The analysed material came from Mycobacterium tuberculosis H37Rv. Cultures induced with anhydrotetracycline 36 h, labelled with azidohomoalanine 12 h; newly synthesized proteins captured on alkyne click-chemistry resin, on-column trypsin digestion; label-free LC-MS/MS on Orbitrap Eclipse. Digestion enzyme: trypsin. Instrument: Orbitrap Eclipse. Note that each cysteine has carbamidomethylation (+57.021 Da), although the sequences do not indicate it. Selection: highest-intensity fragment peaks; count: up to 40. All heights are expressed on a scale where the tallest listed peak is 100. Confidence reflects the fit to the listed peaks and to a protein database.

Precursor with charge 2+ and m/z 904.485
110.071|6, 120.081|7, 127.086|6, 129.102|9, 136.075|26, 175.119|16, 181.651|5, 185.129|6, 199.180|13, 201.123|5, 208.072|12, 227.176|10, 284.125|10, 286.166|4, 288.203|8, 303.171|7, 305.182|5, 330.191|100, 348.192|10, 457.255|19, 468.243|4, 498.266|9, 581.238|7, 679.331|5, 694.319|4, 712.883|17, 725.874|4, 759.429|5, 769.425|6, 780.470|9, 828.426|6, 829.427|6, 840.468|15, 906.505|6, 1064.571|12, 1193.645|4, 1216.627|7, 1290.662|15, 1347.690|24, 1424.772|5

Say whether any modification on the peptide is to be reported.
No, none.

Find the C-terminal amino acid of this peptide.
Arginine (R)

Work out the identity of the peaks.
175.119 is y1 +R; 759.429 is y7; 906.505 is y8 +F; 1064.571 is y10 +GT; 1290.662 is y12 +PE; 1347.690 is y13 +G; 185.129 is b2 +IA; 348.192 is b3 +Y; 284.125 is GPE internal; 120.081 is immonium F; 136.075 is immonium Y

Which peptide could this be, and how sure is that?
IAYLGPEGTFTEAALVR
Est. probability: 99%
Other possibilities: none